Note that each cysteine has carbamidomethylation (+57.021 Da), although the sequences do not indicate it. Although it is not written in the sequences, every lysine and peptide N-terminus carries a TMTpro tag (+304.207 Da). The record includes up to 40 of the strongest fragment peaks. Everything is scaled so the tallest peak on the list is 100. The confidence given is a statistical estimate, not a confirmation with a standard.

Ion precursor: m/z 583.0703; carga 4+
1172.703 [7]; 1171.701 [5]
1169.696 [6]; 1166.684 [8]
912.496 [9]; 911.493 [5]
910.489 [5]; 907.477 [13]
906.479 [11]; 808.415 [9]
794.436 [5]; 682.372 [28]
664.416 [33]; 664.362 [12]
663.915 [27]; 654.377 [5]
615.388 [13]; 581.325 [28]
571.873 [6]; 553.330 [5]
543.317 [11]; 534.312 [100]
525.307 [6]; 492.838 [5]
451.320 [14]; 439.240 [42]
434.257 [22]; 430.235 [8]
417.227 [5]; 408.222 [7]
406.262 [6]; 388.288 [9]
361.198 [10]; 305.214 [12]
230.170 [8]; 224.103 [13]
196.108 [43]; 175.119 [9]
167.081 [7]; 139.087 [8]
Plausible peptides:
#1 EFTGS(ph)PPSSATKK - 0.98
Modified residues: phosphorylation on S5; Molecular formula: C82[13C]21H169N18[15N]6O33P; Error: -1.2 ppm; Explained intensity: 38%; Bond coverage: 8 of 12; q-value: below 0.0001; Species: Homo sapiens; Residues the ladder does not order: G4-P6, S9-A10, T11-K12
Annotation: intact tag = 305.214, a1 = 406.262, b1 = 434.257, y1 = 451.320, y3++ = 492.838, a2 = 553.330, y5++ = 571.873, b2 = 581.325, y6++ = 615.388, a3 = 654.377, y7++ = 663.915, b3-H2O = 664.362, y7++ 13C = 664.416, b3 = 682.372, b5-H3PO4 = 808.415

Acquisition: The sample was prepared from Homo sapiens. Conditions of this sample: material: cortical organoids. The proteins underwent trypsin digestion. Measured on Orbitrap Fusion Lumos (HCD).